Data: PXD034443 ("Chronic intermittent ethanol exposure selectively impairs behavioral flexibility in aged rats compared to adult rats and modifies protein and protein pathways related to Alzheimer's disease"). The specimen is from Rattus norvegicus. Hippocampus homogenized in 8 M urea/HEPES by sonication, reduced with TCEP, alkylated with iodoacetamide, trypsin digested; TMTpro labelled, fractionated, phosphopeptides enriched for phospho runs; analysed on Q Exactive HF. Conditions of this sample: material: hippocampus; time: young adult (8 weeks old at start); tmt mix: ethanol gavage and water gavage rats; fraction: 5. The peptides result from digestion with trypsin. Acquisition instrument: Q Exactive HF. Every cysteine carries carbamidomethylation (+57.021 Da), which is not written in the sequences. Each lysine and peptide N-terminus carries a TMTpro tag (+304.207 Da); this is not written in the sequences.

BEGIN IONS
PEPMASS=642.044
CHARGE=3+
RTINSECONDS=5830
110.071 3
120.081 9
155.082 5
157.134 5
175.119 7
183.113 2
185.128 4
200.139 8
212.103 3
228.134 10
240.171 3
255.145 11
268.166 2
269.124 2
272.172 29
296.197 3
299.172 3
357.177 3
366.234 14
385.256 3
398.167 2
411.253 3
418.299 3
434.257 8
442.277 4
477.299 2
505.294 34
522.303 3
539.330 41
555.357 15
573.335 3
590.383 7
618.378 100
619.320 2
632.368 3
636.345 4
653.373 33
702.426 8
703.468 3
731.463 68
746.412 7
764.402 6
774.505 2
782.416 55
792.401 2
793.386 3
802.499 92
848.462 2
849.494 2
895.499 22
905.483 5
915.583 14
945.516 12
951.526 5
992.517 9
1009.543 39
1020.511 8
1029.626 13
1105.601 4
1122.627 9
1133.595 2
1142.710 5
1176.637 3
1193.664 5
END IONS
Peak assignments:
ion	m/z
y(1) +R	175.119
y(2) +P	272.172
y(3) +I	385.256
y(4) +G	442.277
y(5) +P	539.330
y(6) +N	653.373
y(7) +E	782.416
y(8) +I	895.499
y(9) +N	1009.543
y(10) +L	1122.627
y(11) +A	1193.664
b(1) +E	434.257
b(2) +A	505.294
b(3) +I	618.378
b(4) +L	731.463
b(5) +A	802.499
b(6) +L	915.583
b(7) +N	1029.626
b(8) +I	1142.710
y(2)-NH3	255.145
y(5)-NH3	522.303
y(6)-NH3	636.345
y(7)-H2O	764.402
y(9)-NH3	992.517
y(10)-NH3	1105.601
y(11)-NH3	1176.637
a(2)	477.299
a(3)	590.383
a(4)	703.468
a(5)	774.505
int. PG	155.082
int. AI-CO	157.134
int. AI	185.128
int. LN-CO	200.139
int. NP	212.103
int. LN	228.134
int. PGI	268.166
int. NPG	269.124
int. ALN	299.172
int. NIE	357.177
int. ENPG	398.167
Rank 1: EAILALNIENPGIPR - secure
Theoretical neutral mass: 1923.1114 Da
Matched intensity: 85%
Cleavages seen: 14 of 14
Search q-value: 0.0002
Order taken from the database: none